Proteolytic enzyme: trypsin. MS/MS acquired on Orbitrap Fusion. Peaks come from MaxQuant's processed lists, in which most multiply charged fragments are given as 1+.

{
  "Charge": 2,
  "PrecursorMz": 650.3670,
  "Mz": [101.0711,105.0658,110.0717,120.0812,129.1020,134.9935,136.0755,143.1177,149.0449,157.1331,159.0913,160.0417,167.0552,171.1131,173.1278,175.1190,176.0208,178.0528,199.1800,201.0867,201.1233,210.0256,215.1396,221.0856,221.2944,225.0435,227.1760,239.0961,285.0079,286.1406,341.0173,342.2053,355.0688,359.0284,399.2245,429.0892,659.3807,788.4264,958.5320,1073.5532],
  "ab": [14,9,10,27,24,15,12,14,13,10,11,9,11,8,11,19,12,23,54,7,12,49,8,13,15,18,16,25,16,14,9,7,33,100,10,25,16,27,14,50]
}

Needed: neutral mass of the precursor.
Subtract 1.00728 from the m/z and multiply the result by 2: 1298.719 Da.

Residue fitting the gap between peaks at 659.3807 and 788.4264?
That is a gap of 129.0457, so it matches glutamate (E) (residue mass 129.0426).

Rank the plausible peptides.
LLDGLESQGLVR
Posterior probability: 99%

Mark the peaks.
{"175.1190": "y1", "659.3807": "y6", "788.4264": "y7", "958.5320": "y9", "1073.5532": "y10", "227.1760": "b2", "342.2053": "b3", "399.2245": "b4", "199.1800": "a2", "286.1406": "int LDG", "101.0711": "imm Q"}